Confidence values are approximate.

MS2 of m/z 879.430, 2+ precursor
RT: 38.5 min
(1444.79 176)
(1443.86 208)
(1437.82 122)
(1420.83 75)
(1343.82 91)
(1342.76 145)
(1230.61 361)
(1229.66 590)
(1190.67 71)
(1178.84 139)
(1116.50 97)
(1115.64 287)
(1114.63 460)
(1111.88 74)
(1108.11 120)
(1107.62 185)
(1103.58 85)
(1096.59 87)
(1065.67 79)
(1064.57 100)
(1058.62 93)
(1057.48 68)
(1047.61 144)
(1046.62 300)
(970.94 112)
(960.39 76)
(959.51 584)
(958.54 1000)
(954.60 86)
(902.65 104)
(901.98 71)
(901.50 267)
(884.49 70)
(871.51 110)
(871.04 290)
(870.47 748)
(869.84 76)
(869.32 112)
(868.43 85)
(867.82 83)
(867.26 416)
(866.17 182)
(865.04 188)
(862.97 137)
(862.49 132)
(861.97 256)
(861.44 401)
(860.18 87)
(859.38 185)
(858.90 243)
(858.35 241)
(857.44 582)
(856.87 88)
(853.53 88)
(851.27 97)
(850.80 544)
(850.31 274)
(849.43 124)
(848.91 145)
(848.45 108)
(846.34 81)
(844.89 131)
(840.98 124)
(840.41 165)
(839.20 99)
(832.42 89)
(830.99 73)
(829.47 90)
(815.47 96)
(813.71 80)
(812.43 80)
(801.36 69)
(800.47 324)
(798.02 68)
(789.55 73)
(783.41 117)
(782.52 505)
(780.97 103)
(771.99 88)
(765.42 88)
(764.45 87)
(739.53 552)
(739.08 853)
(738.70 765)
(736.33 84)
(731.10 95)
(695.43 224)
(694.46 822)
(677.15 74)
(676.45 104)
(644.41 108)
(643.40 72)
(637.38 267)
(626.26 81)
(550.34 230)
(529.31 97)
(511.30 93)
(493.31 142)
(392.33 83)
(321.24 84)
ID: GASVTIDGVTYGSGTASSK
Certainty: 0.99
Molecular formula: C73H120N20O30 | Monoisotopic mass: 1756.8479 Da | Explained intensity: 55% | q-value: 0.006 | Taxon: Homo sapiens | Precursor neutral mass: 1756.845 Da
Peak assignments:
m/z 321.24: y3
m/z 392.33: y4
m/z 493.31: y5
m/z 511.30: b6-H2O
m/z 529.31: b6 or y11 2+
m/z 550.34: y6
m/z 637.38: y7
m/z 644.41: b7
m/z 694.46: y8
m/z 695.43: y8 M+1
m/z 771.99: y16 2+
m/z 782.52: b9-H2O
m/z 783.41: b9-H2O M+1
m/z 800.47: b9
m/z 801.36: b9 M+1
m/z 815.47: y17 2+
m/z 840.41: y9-NH3
m/z 850.80: y18 2+
m/z 857.44: y9
m/z 858.35: y9 M+1
m/z 870.47: parent-H2O 2+
m/z 884.49: b10-NH3
m/z 901.50: b10
m/z 958.54: y10
m/z 959.51: y10 M+1
m/z 1046.62: b11-H2O
m/z 1047.61: b11-H2O M+1
m/z 1057.48: y11
m/z 1064.57: b11
m/z 1065.67: b11 M+1
m/z 1096.59: y12-H2O
m/z 1103.58: b12-H2O
m/z 1114.63: y12
m/z 1115.64: y12 M+1
m/z 1190.67: b13-H2O
m/z 1229.66: y13
m/z 1230.61: y13 M+1
m/z 1342.76: y14
m/z 1343.82: y14 M+1
m/z 1420.83: b16-NH3
m/z 1437.82: b16
m/z 1443.86: y15
m/z 1444.79: y15 M+1

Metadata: In terms of species, the sample is from Homo sapiens. enzyme=trypsin. The measurements used Orbitrap Fusion as the mass spectrometer and CID for fragmentation. Low-resolution MS/MS; allow 0.5 m/z on fragment masses.